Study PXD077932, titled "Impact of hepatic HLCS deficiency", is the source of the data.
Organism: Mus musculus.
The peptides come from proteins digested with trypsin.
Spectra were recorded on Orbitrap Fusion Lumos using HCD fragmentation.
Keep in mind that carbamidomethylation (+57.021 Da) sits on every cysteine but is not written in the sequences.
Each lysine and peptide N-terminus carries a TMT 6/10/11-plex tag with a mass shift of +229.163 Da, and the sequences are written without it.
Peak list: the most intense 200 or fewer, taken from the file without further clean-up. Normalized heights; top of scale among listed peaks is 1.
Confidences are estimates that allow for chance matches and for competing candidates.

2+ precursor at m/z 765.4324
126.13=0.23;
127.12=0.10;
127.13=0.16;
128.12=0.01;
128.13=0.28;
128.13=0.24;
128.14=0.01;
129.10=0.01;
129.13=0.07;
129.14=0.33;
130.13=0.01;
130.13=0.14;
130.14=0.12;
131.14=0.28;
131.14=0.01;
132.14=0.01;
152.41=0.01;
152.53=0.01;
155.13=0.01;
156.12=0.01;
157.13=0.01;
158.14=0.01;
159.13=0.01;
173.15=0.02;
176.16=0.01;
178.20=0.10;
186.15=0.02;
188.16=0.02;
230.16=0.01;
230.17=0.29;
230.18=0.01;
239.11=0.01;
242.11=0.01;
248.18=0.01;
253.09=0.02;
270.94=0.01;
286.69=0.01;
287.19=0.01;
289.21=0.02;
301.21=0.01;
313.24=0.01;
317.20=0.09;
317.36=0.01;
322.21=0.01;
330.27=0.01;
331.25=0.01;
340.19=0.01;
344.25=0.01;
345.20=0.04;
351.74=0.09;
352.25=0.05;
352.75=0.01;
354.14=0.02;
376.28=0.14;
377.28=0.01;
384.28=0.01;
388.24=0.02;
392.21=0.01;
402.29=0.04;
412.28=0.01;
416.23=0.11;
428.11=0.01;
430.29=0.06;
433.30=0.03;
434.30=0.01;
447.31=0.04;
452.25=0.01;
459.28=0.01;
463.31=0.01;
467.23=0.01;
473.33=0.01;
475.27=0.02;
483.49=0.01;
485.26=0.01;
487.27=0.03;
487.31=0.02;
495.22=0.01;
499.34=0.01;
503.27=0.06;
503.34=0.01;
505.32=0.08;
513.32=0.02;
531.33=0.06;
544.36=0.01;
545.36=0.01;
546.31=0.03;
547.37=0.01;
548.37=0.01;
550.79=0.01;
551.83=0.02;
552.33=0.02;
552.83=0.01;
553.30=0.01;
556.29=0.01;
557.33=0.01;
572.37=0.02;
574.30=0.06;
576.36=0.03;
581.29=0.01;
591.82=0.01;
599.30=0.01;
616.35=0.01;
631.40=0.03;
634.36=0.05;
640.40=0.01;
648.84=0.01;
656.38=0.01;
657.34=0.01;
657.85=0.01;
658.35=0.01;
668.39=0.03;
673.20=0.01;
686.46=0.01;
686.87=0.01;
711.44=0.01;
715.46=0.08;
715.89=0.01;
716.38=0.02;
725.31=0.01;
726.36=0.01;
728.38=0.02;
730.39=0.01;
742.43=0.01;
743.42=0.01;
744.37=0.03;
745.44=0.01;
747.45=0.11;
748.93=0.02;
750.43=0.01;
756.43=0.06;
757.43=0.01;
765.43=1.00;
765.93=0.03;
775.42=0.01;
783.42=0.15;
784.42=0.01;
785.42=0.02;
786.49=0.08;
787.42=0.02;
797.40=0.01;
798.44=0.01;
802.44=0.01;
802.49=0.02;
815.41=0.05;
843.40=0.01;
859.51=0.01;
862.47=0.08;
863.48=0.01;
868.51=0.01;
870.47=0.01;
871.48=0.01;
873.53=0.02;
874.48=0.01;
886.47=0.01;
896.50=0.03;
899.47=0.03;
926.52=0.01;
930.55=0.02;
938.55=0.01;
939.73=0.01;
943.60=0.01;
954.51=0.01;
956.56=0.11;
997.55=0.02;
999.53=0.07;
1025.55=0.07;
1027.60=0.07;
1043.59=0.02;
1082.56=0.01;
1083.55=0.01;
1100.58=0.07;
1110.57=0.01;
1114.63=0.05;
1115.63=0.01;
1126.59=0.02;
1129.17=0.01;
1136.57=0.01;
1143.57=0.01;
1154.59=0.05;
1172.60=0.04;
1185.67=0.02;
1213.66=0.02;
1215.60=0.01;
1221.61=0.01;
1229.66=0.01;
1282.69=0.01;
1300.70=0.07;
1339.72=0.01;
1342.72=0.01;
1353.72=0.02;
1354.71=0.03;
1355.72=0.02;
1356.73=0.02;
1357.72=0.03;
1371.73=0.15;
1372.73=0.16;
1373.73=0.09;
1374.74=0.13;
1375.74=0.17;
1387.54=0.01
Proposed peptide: SITHDIEEK
Confidence: 0.99
Modifications: only the fixed ones | Calculated monoisotopic mass: 1528.8503 Da | Precursor mass error: -0.0 ppm | Bond coverage: 8 of 8 | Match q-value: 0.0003 | Protein match: Septin-9 (Septin9, Q80UG5) | Species: Mus musculus | Measured neutral mass: 1528.850 Da | Residues the ladder does not order: none
Peak annotations: 126.13 is tag reporter, 127.12 is tag reporter, 127.13 is tag reporter, 128.12 is tag reporter, 128.13 is tag reporter, 128.13 is tag reporter, 128.14 is tag reporter, 129.13 is tag reporter, 129.14 is tag reporter, 130.13 is tag reporter, 130.13 is tag reporter, 130.14 is tag reporter, 131.14 is tag reporter, 131.14 is tag reporter, 132.14 is tag reporter M+1, 230.17 is intact tag, 289.21 is a1, 317.20 is b1, 354.14 is internal-THD, 376.28 is y1, 377.28 is y1 M+1, 392.21 is b5++, 402.29 is a2, 412.28 is b2-H2O, 430.29 is b2, 467.23 is internal-ITHD, 487.31 is y2-H2O, 495.22 is internal-HDIE, 503.34 is a3, 505.32 is y2, 513.32 is b3-H2O, 531.33 is b3, 550.79 is y7++, 616.35 is y3-H2O, 634.36 is y3, 640.40 is a4, 668.39 is b4, 747.45 is y4, 756.43 is precursor-H2O++, 765.43 is precursor++, 765.93 is precursor++ M+1, 783.42 is b5, 784.42 is b5 M+1, 862.47 is y5, 863.48 is y5 M+1, 868.51 is a6, 896.50 is b6, 997.55 is a7, 999.53 is y6, 1025.55 is b7, 1083.55 is y7-NH3, 1100.58 is y7, 1126.59 is a8, 1136.57 is b8-H2O, 1154.59 is b8, 1213.66 is y8